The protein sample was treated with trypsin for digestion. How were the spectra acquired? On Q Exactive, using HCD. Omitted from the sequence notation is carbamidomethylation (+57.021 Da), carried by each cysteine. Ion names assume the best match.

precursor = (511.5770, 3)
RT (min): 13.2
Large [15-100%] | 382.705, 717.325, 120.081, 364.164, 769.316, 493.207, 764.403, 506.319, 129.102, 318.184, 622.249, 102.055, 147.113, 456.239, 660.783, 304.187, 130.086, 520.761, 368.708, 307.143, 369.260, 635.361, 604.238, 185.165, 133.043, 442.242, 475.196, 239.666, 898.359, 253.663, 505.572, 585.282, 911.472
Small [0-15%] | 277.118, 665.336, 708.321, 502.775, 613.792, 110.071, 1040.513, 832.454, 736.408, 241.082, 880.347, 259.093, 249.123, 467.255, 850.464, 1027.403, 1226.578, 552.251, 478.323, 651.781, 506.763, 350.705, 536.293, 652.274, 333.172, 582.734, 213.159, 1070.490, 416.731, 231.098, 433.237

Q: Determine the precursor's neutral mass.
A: Neutral mass: 1531.709 Da; formula: (m/z − 1.00728) × 3.

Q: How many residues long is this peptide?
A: It contains 12 residues.

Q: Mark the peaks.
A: 147.113 [y1 +K], 307.143 [y2 +C], 364.164 [y3 +G], 493.207 [y4 +E], 622.249 [y5 +E], 769.316 [y6 +F], 898.359 [y7 +E], 1027.403 [y8 +E], 582.734 [y9++ +H], 660.783 [y10++ +R], 717.325 [y11++ +L], 213.159 [b2 +VL], 369.260 [b3 +R], 506.319 [b4 +H], 253.663 [b4++], 635.361 [b5 +E], 318.184 [b5++], 764.403 [b6 +E], 382.705 [b6++], 911.472 [b7 +F], 456.239 [b7++], 1040.513 [b8 +E], 520.761 [b8++], 585.282 [b9++ +E], 1226.578 [b10 +G], 613.792 [b10++], 129.102 [y1-H2O], 130.086 [y1-NH3], 475.196 [y4-H2O], 604.238 [y5-H2O], 880.347 [y7-H2O], 651.781 [y10-H2O++], 652.274 [y10-NH3++], 708.321 [y11-H2O++], 185.165 [a2], 478.323 [a4], 736.408 [a6], 505.572 [p-H2O+++], 231.098 [internal EE-CO], 241.082 [internal EE-H2O], 249.123 [internal EF-CO], 259.093 [internal EE], 277.118 [internal EF], 536.293 [internal LRHE], 552.251 [internal RHEE], 102.055 [Imm-E], 110.071 [Imm-H], 120.081 [Imm-F], 133.043 [Imm-C(cam)]

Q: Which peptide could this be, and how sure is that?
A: VLRHEEFEEGCK
P(correct): 99%

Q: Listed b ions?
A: b2, b3, b4, b5, b6, b7, b8, b9 and b10.

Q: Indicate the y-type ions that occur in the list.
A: y1, y2, y3, y4, y5, y6, y7, y8, y9, y10 and y11.

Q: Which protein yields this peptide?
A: Isoform 2 of Glyoxalase domain-containing protein 4 (GLOD4, Q9HC38-2), residues 31 to 42 (not unique: other genes encoding it, 1).